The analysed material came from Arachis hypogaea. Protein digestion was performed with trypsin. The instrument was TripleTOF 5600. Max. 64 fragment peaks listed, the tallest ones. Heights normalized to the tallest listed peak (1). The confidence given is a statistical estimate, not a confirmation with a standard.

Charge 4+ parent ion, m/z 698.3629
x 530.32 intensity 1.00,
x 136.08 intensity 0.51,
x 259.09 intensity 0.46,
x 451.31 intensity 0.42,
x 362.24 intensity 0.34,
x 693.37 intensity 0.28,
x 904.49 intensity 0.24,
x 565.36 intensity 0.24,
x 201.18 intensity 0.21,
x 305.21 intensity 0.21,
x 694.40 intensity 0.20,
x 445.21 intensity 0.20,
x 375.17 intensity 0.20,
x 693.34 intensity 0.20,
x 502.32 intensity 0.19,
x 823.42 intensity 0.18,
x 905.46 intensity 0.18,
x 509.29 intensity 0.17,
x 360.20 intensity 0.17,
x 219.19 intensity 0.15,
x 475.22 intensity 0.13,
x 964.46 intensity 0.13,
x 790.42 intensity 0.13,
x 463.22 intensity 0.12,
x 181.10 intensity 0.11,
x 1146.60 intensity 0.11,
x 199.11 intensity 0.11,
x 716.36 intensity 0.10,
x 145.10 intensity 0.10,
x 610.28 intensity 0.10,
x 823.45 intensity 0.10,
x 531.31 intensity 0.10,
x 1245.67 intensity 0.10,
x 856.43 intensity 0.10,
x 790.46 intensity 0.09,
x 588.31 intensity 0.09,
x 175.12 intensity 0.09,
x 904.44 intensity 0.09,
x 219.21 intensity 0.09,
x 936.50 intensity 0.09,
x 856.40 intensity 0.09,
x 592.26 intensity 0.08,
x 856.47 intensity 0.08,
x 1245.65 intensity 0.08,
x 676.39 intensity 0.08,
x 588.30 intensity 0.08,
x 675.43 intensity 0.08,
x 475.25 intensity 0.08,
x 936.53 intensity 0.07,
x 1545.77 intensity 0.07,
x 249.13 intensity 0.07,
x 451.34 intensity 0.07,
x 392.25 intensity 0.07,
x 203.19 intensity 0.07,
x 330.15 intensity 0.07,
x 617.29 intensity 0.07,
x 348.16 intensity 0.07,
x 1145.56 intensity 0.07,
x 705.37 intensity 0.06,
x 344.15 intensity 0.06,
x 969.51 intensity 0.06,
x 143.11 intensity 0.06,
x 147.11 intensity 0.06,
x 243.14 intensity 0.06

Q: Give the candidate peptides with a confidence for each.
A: [iTRAQ8plex]-GPAPYNLEVPTYTFLEENK[iTRAQ8plex]
Chance of being right: 0.99
Not ruled out: n/a

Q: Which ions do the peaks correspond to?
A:
mz,ion
305.21,intact tag
362.24,b1
375.17,int(PYN)
451.31,y1
463.22,int(PTYT)
530.32,b3
565.36,y2
617.29,int(PYNLE)
676.39,y3-18
694.40,y3
716.36,y9-17(2+)
823.45,y4
904.49,b6
936.53,y5
1146.60,b8
1245.67,b9

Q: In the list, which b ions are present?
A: b1, b3, b6, b8 and b9.